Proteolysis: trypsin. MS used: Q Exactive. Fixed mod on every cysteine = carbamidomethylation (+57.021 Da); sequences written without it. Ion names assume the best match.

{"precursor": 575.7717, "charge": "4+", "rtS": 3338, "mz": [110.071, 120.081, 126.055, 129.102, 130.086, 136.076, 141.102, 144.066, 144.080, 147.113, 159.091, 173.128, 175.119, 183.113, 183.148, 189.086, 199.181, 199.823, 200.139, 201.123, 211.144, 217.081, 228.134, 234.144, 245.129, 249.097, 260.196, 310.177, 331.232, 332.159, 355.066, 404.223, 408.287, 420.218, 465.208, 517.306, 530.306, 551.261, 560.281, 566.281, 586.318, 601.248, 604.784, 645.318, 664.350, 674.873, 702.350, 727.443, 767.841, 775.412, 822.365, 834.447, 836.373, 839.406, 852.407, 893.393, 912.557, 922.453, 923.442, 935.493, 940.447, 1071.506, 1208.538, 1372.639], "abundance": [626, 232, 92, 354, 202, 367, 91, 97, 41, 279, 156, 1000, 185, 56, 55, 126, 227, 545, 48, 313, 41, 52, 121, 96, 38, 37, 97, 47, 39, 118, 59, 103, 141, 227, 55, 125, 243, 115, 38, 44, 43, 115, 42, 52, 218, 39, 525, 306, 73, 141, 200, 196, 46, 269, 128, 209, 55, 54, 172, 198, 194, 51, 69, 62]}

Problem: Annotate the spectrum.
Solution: 110.071: immonium H | 136.076: immonium Y | 173.128: a2+ | 175.119: y1+ | 183.113: b2-H2O+ | 200.139: internal LN-CO | 201.123: b2+ | 228.134: internal LN | 530.306: y4+ | 601.248: internal HYYH | 604.784: y10++ | 702.350: y6+ | 767.841: y12++ | 836.373: y13++ | 839.406: y7+ | 922.453: y8-H2O+ | 923.442: y8-NH3+ | 940.447: y8+ | 1071.506: y9+ | 1208.538: y10+

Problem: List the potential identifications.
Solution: {"SLLNNSHYYHMTHGDLQNR": "almost certain"}

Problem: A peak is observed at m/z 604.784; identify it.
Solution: Identity of m/z 604.784: y10++ - the last 10 residues (HMTHGDLQNR), charge 2+.

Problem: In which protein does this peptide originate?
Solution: Dihydrolipoyl dehydrogenase (551039, A0A7M7R758), residues 88 to 106.

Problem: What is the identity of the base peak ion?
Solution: The identity of the m/z 173.128 peak is a2+: the first 2 residues (SL), charge 1+, minus CO.